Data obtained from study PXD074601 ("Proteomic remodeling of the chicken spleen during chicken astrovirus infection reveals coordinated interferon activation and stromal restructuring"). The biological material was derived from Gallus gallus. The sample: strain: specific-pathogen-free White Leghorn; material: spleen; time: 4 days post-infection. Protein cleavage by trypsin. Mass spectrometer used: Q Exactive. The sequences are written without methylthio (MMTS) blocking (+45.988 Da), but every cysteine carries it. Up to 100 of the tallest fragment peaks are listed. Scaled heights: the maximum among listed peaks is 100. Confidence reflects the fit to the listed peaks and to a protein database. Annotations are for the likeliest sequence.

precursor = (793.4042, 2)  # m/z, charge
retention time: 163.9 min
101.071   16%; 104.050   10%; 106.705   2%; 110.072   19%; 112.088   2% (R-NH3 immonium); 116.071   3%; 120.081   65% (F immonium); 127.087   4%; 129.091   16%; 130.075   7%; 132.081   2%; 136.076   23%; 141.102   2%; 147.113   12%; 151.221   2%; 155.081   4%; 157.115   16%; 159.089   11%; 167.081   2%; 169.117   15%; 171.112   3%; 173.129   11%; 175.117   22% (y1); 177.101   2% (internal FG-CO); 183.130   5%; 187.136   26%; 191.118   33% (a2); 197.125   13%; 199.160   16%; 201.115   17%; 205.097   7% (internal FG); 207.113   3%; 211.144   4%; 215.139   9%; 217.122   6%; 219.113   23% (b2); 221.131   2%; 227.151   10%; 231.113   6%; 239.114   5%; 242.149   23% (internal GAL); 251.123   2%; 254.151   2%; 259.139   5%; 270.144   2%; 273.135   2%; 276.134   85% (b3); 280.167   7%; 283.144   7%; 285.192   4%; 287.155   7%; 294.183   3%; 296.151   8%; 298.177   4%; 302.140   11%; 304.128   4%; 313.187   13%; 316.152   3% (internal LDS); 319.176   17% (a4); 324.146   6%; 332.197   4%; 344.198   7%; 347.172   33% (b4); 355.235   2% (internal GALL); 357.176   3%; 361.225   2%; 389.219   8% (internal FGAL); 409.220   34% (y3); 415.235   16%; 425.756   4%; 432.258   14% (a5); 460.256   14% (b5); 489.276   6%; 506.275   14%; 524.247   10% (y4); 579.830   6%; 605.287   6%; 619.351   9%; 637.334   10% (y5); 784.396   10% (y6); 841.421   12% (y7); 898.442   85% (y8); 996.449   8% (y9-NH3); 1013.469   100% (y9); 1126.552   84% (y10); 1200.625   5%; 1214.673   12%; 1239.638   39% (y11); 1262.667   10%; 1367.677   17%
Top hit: AFGALLDGGFLDSFR
Estimated confidence: 0.99
Molecular formula: C74H108N18O21
Calculated mass: 1584.7936 Da
Precursor error: +0.1 ppm
Share of listed intensity explained: 59%
Cleavages seen: 12 of 14
Protein: exodeoxyribonuclease III (chApex1, B3Y932)
Organism: Gallus gallus
Measured neutral mass: 1584.794 Da
Order not shown by the fragments: A1-F2, S13-F14